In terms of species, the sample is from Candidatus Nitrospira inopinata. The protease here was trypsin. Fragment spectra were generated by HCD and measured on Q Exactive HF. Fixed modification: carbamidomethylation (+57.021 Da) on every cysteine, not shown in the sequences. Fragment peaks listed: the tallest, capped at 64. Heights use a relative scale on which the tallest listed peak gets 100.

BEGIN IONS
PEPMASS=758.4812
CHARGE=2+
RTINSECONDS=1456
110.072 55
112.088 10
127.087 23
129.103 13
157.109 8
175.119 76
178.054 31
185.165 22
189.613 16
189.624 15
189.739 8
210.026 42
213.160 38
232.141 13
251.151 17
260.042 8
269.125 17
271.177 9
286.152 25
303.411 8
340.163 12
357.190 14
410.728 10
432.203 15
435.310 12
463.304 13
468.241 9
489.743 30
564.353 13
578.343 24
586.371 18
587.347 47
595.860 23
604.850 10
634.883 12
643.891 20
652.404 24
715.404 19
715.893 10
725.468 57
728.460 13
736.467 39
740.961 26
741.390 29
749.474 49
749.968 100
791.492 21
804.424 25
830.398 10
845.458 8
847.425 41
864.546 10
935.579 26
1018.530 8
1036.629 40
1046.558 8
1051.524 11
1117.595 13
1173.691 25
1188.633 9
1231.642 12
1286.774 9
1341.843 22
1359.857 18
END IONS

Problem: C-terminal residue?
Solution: Arginine, R.

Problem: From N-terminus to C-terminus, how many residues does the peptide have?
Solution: Its length is 14 residues.

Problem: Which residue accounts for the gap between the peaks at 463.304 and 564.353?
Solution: The step is 101.049; threonine (T) has residue mass 101.048 and matches it.

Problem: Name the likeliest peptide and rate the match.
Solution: VIIHTARPGIIIGR (prob. 99%)

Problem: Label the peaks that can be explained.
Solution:
m/z 175.119: y1
m/z 232.141: y2
m/z 725.468: y7
m/z 595.860: y11²⁺
m/z 652.404: y12²⁺
m/z 213.160: b2
m/z 463.304: b4
m/z 564.353: b5
m/z 791.492: b7
m/z 586.371: b11²⁺
m/z 1341.843: b13
m/z 157.109: y1-H2O
m/z 864.546: y8-NH3
m/z 935.579: y9-NH3
m/z 1036.629: y10-NH3
m/z 1173.691: y11-NH3
m/z 587.347: y11-NH3²⁺
m/z 1286.774: y12-NH3
m/z 643.891: y12-NH3²⁺
m/z 185.165: a2
m/z 435.310: a4
m/z 749.474: p-H2O²⁺
m/z 749.968: p-NH3²⁺
m/z 251.151: int(IH)
m/z 110.072: immonium H
m/z 112.088: immonium R-NH3